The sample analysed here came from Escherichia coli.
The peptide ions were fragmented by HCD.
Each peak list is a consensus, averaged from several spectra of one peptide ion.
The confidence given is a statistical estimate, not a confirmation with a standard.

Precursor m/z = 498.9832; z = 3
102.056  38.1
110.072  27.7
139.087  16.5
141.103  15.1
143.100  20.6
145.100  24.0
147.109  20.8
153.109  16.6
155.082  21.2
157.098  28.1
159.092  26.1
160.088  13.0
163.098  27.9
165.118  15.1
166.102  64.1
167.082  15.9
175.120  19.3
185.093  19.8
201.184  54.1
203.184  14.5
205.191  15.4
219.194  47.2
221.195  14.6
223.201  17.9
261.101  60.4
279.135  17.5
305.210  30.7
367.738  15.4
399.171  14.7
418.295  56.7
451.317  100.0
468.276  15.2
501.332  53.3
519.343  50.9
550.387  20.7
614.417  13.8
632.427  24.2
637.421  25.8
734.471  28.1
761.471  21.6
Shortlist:
#1 (+304.21)-LTIEPSVK(+304.21) (prob. 0.99)
Modifications: an iTRAQ 8-plex tag on the N-terminus and an iTRAQ 8-plex tag on K8
Molecular formula: C54[13C]14H119N15[15N]2O19
Explained intensity: 42%
Backbone bonds with an ion: 7 of 7
Source protein: Chain length determinant protein (wzzB, P76372)
Protein positions: 119-126
Organism: Escherichia coli
Stretches of unproven order: none
Fragment assignments: {"imm E": 102.056, "cleaved tag": 305.210, "y4^2": 367.738, "b1": 418.295, "y1": 451.317, "b2-18": 501.332, "b2": 519.343, "y2": 550.387, "b3-18": 614.417, "b3": 632.427, "y3": 637.421, "y4": 734.471, "b4": 761.471}